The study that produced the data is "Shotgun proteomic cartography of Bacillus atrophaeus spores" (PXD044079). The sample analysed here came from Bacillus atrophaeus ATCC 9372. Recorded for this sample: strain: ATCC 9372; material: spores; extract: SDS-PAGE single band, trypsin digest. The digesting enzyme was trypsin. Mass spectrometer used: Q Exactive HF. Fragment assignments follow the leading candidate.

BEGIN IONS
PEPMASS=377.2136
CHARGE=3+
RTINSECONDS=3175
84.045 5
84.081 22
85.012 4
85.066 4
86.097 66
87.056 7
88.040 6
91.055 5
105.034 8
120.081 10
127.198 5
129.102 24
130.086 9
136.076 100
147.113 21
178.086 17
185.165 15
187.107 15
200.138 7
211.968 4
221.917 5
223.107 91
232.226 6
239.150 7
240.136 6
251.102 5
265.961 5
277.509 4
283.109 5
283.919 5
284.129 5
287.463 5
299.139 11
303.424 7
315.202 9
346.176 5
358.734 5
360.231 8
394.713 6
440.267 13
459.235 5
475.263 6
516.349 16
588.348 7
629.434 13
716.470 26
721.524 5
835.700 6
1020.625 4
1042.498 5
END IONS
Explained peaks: 84.045 Imm-Q-NH3, 84.081 Imm-K-NH3, 86.097 Imm-L/I, 129.102 y1-H2O, 130.086 y1-NH3, 136.076 Imm-Y, 147.113 y1, 223.107 a2, 251.102 b2, 358.734 y6++, 440.267 y7++, 516.349 y4, 629.434 y5, 716.470 y6
Call: SYYSLLQKK
Estimated probability: 99%
Chemical formula: C53H84N12O15
Theoretical neutral mass: 1128.6179 Da
Error: +0.9 ppm
Bonds covered: 5 of 8
Species: Bacillus atrophaeus
Observed mass: 1128.619 Da